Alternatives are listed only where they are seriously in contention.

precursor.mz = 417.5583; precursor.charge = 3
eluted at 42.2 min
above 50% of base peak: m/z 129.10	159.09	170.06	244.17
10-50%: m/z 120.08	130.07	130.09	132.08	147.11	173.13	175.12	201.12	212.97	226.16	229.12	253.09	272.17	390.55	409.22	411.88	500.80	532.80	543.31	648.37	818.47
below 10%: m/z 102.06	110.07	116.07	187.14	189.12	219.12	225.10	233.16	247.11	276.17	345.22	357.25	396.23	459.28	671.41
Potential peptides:
1. WM[+15.9949]VFKGEIPK [99%]
Formula: C60H91N13O14S | Error: +0.1 ppm | Cleavages seen: 8 of 9 | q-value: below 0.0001 | Order not fixed by the main ion series: G6-E7
Interpreted peaks: 102.06: imm. E; 120.08: imm. F; 129.10: y1-H2O; 130.09: y1-NH3; 147.11: y1; 159.09: imm. W; 226.16: y2-H2O; 244.17: y2; 357.25: y3; 396.23: prec-CH4SO 3+; 411.88: prec-NH3 3+; 459.28: y8 2+; 500.80: y9-CH4SO 2+; 532.80: y9 2+; 543.31: y5; 671.41: y6; 818.47: y7

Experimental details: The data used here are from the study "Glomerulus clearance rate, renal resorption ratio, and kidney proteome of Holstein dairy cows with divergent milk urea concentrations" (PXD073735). Species of origin: Bos taurus. Experimental condition: strain: German Holstein; material: kidney cortex and medulla; medium: total mixed ration, 15% crude protein. Enzyme: trypsin. Measurements were performed with Q Exactive HF as the instrument.